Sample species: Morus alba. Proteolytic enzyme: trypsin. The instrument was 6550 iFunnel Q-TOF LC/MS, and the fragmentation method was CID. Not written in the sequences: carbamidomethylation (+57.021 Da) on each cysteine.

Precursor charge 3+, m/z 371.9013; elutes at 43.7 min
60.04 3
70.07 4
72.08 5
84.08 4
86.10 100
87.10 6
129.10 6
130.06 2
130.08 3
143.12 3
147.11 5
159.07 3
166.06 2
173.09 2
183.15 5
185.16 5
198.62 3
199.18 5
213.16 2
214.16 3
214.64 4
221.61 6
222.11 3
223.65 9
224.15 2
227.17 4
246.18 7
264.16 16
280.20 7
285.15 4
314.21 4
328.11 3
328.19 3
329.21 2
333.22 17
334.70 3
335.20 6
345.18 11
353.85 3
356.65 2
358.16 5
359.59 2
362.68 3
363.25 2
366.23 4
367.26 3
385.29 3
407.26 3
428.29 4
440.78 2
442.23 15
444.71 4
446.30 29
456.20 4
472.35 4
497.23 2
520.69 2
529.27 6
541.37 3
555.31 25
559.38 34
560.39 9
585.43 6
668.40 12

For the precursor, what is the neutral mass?
It is 1112.682 Da, since (m/z − 1.00728) × 3 gives that value.

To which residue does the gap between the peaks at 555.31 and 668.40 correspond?
For a gap of 113.09, the match is leucine or isoleucine (L/I), with residue mass 113.08.

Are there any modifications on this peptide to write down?
Nope.

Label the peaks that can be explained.
y_1 +K 147.11, y_2 +V 246.18, y_3 +S 333.22, y_4 +L 446.30, y_4++ 223.65, y_5 +L 559.38, y_5++ 280.20, b_3 +SKE 345.18, b_3++ 173.09, b_4 +P 442.23, b_5 +I 555.31, b_6 +L 668.40, b_6++ 334.70, y_1-H2O 129.10, y_1-NH3 130.08, y_4-H2O 428.29, y_4-H2O++ 214.64, y_5-H2O 541.37, y_8-H2O++ 440.78, precursor-NH3+++ 366.23, int(IL) 227.17, int(LLS) 314.21, imm. P 70.07, imm. V 72.08, imm. K-NH3 84.08, imm. L/I 86.10, imm. L/I iso1 87.10

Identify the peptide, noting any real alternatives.
SKEPILLSVK
Confidence in the match: 0.99
Also possible: none in contention